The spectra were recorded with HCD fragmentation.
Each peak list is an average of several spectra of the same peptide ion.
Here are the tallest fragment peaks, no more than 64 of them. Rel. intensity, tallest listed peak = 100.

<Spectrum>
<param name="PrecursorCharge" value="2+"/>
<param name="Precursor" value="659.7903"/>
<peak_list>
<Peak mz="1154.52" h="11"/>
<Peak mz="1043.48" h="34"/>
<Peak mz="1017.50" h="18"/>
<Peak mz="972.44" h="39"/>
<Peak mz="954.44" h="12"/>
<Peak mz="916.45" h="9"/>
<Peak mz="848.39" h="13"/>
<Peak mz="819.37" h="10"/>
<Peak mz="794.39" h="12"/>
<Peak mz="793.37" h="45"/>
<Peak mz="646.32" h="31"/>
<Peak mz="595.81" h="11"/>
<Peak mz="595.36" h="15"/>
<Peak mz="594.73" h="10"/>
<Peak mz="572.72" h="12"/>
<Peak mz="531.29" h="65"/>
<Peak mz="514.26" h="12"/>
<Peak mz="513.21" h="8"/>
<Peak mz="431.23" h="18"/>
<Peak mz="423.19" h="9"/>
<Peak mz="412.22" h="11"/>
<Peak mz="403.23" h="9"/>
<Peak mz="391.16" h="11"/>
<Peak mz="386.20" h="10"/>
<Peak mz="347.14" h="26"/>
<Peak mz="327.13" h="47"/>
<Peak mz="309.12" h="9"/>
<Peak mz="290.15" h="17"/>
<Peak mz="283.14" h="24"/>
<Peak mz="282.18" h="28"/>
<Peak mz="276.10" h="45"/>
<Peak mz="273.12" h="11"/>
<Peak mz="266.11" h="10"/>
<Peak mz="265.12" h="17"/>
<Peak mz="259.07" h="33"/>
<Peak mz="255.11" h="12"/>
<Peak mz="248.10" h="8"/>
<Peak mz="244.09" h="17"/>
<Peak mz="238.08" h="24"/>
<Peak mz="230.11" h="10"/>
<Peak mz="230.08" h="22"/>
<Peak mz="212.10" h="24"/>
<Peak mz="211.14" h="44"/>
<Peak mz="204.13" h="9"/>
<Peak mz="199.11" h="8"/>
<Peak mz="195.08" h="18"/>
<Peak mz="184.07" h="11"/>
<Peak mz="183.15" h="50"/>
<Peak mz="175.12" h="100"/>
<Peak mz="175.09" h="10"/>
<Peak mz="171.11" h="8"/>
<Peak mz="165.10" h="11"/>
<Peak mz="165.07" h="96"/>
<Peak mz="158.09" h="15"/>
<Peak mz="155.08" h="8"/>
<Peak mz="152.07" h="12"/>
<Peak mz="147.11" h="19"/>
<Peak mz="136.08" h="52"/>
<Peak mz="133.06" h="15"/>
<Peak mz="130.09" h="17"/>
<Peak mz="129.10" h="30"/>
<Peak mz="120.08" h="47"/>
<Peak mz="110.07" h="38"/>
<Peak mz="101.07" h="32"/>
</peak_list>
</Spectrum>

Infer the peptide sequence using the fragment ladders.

Precursor neutral mass is 1317.566 Da (m/z 659.7903, charge state 2+).

y ladder (C-terminus first), start = water + proton (19.018):
y1 175.12: +156.10 = R
y2 290.15: +115.03 = D
y3 403.23: +113.08 = L/I
y4 531.29: +128.06 = Q
y5 646.32: +115.03 = D
y7 972.44: +326.12 = tentatively Y + Y
y8 1043.48: +71.04 = A
Delta (MH+ - last y): 275.09 = maybe M(+15.99) + Q; order not shown

The b ladder begins at 1.007 (a proton) and is read from the N-terminus:
b2 276.10: +275.09 = maybe M(+15.99) + Q; order not shown
b3 347.14: +71.04 = A

So far the sequence reads [gap 275.09]A[gap 326.12]DQLDR, with masses in place of the unread parts. Mass does not tell L from I, so L stands for either.

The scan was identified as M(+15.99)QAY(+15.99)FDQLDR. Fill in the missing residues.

M(+15.99)Q weighs 275.094, for the gap of 275.09.
Y(+15.99)F weighs 326.127, for the gap of 326.12.
Calculated mass 1317.566 Da; observed 1317.566 Da.

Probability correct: 0.99
Fragment assignments:
- 101.07: imm. Q
- 120.08: imm. F
- 136.08: imm. Y
- 158.09: y1-NH3
- 175.12: y1
- 212.10: b2-CH4SO
- 244.09: int(DQ)
- 248.10: a2
- 259.07: b2-NH3
- 273.12: y2-NH3
- 276.10: b2
- 283.14: b3-CH4SO
- 290.15: y2
- 327.13: int(Y(+15.99)F)
- 347.14: b3
- 386.20: y3-NH3
- 391.16: int(FDQ)
- 403.23: y3
- 513.21: int(AY(+15.99)FD)
- 514.26: y4-NH3
- 531.29: y4
- 646.32: y5
- 954.44: y7-H2O
- 972.44: y7
- 1043.48: y8
- 1154.52: y9-NH3